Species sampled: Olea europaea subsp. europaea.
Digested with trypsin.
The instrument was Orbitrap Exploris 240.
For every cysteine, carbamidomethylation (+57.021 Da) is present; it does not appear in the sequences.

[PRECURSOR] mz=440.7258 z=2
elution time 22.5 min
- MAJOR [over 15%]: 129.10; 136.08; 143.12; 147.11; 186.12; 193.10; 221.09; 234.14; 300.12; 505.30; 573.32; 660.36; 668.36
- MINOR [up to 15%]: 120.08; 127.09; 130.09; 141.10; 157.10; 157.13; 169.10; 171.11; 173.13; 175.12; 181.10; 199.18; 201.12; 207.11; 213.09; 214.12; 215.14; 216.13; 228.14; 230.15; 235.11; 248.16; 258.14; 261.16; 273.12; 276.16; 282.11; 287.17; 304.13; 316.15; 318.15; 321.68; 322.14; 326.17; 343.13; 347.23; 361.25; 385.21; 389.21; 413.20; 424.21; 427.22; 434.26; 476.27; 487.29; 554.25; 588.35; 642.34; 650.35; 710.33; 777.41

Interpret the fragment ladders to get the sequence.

The precursor is at m/z 440.7258, its charge is 2+, and its neutral mass is 879.437 Da.

From a start of water plus a proton (19.018), the y ions read from the C-terminal end:
y1 147.11: +128.09 = K
y2 248.16: +101.05 = T
y3 361.25: +113.09 = L/I
y4 476.27: +115.02 = D
y5 573.32: +97.05 = P
y6 660.36: +87.04 = S
From the last y ion to the whole peptide (MH+): 220.08 = a gap consistent with G + Y

That gives <gap 220.08>SPDLTK; these steps do not settle the rest. Mass does not tell L from I, so L stands for either.

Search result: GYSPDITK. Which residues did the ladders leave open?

The gap of 220.08 is GY, calculated 220.085.
Whole peptide: calculated 879.434 Da, measured 879.437.

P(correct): 0.99
Annotation:
y1-H2O	129.10
y1-NH3	130.09
Imm-Y	136.08
y1	147.11
a2	193.10
internal PD	213.09
internal IT	215.14
b2	221.09
y2-H2O	230.15
y2	248.16
internal SPD-H2O	282.11
y5++	287.17
internal SPD	300.12
y6-H2O++	321.68
internal PDI	326.17
y3	361.25
internal SPDI	413.20
internal PDIT	427.22
y4	476.27
y5	573.32
y6-H2O	642.34
y6	660.36
Likely interfering peptide: NVYASLSK/2 at m/z 441.24, with b2 214.12, y2 234.14, y3 347.23, y4 434.26, y5 505.30, y6 668.36